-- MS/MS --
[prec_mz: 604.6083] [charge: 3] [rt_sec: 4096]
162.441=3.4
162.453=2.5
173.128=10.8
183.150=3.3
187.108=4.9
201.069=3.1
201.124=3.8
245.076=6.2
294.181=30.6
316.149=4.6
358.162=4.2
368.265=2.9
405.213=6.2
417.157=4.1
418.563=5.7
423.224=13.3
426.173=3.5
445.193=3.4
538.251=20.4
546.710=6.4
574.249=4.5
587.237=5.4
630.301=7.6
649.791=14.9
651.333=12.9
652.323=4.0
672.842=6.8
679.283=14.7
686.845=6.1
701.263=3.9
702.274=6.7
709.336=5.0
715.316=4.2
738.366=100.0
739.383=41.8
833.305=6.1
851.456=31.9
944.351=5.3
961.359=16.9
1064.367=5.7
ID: MDKNNDDQISLDEFK 0.99
Matched intensity: 64%; Bond coverage: 7 of 14; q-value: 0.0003; Source protein: Visinin-like protein 1 (LOC113117716, A0A6P6R9G7); Residues: 158-172; Observed mass: 1810.803 Da; Order taken from the database: M1-D7, F14-K15
Identified fragments: 173.128: int(IS-CO), 201.124: int(IS), 245.076: int(DE), 294.181: y2+, 316.149: int(SLD), 358.162: int(LDE), 405.213: y3-H2O+, 417.157: b7++, 423.224: y3+, 445.193: int(SLDE), 538.251: y4+, 651.333: y5+, 701.263: b6-NH3+, 738.366: y6+, 833.305: b7+, 851.456: y7+, 944.351: b8-NH3+, 961.359: b8+

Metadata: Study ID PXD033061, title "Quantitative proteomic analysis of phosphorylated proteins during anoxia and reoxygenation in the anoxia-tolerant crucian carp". Sample source (organism): Carassius carassius. Recorded for this sample: material: brain; extract: phosphopeptides (TiO2 enrichment). Digestion was done with trypsin. Run on Q Exactive.